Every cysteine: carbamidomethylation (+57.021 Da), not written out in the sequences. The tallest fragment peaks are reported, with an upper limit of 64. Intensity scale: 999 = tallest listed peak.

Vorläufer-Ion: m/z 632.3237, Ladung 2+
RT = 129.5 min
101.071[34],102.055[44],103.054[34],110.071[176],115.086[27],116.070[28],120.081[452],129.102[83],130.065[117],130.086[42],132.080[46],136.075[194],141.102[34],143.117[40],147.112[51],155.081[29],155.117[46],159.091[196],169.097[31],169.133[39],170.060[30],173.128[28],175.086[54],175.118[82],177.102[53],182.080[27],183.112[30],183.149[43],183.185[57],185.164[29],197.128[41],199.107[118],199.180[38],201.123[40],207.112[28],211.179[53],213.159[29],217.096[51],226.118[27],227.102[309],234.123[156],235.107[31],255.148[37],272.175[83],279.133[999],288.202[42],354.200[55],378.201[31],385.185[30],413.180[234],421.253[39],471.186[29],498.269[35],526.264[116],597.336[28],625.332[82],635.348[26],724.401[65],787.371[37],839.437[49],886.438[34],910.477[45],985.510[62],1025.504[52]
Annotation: 102.055 (E immonium), 120.081 (F immonium), 136.075 (Y immonium), 159.091 (W immonium), 169.133 (internal VP-CO), 182.080 (y1), 185.164 (internal IV-CO), 197.128 (internal VP), 199.107 (internal PE-CO), 213.159 (internal IV), 227.102 (internal PE), 234.123 (a2), 279.133 (y2), 378.201 (y3), 413.180 (internal PEW), 471.186 (b4-NH3), 526.264 (internal PEWI), 625.332 (internal PEWIV), 724.401 (internal PEWIVV), 787.371 (b6), 886.438 (b7), 985.510 (b8)
Potential peptides: {"NFPEWIVVPY": "uncertain, 40%"}
Observed mass: 1262.633 Da

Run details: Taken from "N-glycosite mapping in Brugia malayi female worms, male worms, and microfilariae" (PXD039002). Species sampled: Brugia malayi. Sample conditions: material: microfilariae; time: microfilariae; treatment: PNGase F deglycosylation in 18O water; extract: total tryptic peptides (no enrichment). Proteolysis: trypsin. Peptides were fragmented with HCD and the spectra were recorded on Q Exactive.